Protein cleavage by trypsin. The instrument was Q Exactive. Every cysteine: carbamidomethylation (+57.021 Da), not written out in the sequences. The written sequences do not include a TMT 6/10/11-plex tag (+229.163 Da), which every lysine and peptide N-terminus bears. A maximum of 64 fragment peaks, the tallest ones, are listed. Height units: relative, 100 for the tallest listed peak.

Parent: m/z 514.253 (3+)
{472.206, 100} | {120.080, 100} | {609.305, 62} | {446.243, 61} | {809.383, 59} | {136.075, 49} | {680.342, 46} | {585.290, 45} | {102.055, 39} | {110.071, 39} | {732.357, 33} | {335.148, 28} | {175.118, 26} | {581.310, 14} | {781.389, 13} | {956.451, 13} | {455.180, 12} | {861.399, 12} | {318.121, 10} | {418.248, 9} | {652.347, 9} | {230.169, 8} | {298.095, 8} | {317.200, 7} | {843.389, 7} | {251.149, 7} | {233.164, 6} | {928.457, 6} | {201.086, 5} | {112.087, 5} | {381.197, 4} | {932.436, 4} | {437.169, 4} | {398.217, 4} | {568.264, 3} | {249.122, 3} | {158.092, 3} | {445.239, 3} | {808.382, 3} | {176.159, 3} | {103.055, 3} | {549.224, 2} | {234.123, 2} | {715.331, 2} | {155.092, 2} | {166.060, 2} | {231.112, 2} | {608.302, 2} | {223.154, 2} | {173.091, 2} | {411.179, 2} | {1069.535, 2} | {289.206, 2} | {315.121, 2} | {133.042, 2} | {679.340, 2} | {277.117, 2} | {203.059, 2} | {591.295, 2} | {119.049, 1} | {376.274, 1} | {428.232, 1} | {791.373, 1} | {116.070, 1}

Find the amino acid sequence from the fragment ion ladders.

A precursor at m/z 514.253 with charge 3+ means a neutral mass of 1539.737 Da.

y series, C-terminal end first, starting from the mass of water plus a proton (19.018):
y1 175.118: +156.100 = R
y2 335.148: +160.030 = C(+57.02)
y3 472.206: +137.058 = H
y4 585.290: +113.084 = L/I
y5 732.357: +147.067 = F
y6 861.399: +129.042 = E
y7 932.436: +71.037 = A
Last y -> MH+ (whole peptide): 608.31 = residues left unassigned

With a proton (1.007) as the starting point, the b ladder from the N-terminus reads:
b1 317.200: +316.193 = S with the terminal +229.16
b2 446.243: +129.043 = E
b3 609.305: +163.062 = Y
b4 680.342: +71.037 = A
b5 809.383: +129.041 = E
b6 956.451: +147.068 = F
b7 1069.535: +113.084 = L/I
Remainder from the last b ion to MH+ minus water: 453.20 = residues left unassigned

The sequence assigned to this spectrum is SEYAEFLHCR, and its computed mass is 1539.734 Da. The masses do not tell L from I, so that choice is not read from the ladders.

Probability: 99%
Matched peaks:
- 102.055: imm(E)
- 110.071: imm(H)
- 112.087: imm(R-NH3)
- 120.080: imm(F)
- 133.042: imm(C(cam))
- 136.075: imm(Y)
- 158.092: y1-NH3
- 173.091: internal AE-CO
- 175.118: y1
- 201.086: internal AE
- 223.154: internal LH-CO
- 230.169: whole tag
- 249.122: internal EF-CO
- 251.149: internal LH
- 277.117: internal EF
- 289.206: a1
- 298.095: internal HC
- 317.200: b1
- 318.121: y2-NH3
- 335.148: y2
- 398.217: internal FLH
- 411.179: internal LHC
- 418.248: a2
- 428.232: b2-H2O
- 446.243: b2
- 455.180: y3-NH3
- 472.206: y3
- 568.264: y4-NH3
- 581.310: a3
- 585.290: y4
- 591.295: b3-H2O
- 609.305: b3
- 652.347: a4
- 680.342: b4
- 715.331: y5-NH3
- 732.357: y5
- 781.389: a5
- 791.373: b5-H2O
- 809.383: b5
- 843.389: y6-H2O
- 861.399: y6
- 928.457: a6
- 932.436: y7
- 956.451: b6
- 1069.535: b7